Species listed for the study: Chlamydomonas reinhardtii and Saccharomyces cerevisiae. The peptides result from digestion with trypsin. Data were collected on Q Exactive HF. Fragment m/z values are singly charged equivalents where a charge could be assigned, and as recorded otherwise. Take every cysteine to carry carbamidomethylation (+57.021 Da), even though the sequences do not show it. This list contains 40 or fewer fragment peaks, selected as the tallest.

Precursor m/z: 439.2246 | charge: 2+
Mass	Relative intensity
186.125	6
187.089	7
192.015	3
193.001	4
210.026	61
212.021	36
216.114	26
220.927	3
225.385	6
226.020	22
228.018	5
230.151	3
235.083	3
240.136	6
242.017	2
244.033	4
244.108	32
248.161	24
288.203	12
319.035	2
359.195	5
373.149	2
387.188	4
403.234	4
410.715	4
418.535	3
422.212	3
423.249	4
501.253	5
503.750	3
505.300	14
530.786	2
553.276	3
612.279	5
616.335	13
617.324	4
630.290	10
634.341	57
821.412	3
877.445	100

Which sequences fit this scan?
GWEKETK
Confidence: 0.99

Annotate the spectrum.
y2	248.161
y4	505.300
y5	634.341
y6++	410.715
b2	244.108
b3	373.149
b5	630.290
y2-H2O	230.151
y3-H2O	359.195
y5-H2O	616.335
b5-H2O	612.279
a2	216.114
p	877.445
int EKE	387.188

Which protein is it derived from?
Elongation factor 1-alpha (TEF1, P02994, Saccharomyces cerevisiae), residues 211 to 217.

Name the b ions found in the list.
b2, b3 and b5.